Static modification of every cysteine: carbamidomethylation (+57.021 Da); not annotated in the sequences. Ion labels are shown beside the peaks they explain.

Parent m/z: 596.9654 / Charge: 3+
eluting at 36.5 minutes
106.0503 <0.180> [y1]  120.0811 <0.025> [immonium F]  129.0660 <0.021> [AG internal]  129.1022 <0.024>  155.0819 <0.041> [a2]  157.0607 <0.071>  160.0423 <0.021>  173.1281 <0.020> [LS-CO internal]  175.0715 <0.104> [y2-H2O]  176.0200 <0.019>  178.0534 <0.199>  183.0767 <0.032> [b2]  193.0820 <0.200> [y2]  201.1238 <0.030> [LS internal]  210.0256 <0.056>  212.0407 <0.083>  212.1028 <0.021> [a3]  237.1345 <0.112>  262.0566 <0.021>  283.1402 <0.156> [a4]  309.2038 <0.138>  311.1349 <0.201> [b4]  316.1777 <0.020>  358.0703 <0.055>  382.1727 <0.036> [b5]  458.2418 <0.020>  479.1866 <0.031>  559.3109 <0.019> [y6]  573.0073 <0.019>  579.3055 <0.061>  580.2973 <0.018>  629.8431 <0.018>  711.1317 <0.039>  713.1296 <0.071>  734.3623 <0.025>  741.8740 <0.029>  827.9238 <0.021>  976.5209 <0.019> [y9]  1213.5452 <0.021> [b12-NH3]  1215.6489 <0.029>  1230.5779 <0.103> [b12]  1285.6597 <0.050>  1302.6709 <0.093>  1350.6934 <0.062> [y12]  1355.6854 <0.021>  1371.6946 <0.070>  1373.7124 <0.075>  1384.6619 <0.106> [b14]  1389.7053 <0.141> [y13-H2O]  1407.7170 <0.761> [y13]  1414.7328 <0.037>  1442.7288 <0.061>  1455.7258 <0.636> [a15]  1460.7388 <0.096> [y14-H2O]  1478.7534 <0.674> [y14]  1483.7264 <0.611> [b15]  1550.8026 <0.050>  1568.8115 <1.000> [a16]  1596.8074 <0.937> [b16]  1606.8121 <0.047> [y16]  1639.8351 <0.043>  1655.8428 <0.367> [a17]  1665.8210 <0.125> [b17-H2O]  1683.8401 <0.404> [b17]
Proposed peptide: [-17.0265]-QAGAAGSRMNFRPGVLSS, probability 99%
Molecular formula: C75H121N25O24S | Calculated mass: 1787.8737 Da | Explained intensity: 81% | From protein: Inter-alpha-trypsin inhibitor heavy chain H4 (ITIH4, Q14624) | Protein's organism: Homo sapiens | Observed mass: 1787.874 Da | Order taken from the database: Q1-A2, G3-A4, S7-M9, N10-R12, P13-G14

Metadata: Material from Homo sapiens was analysed. Recorded for this sample: material: serum. Note that the peptides were measured with no protease digestion. Instrument used: Q Exactive.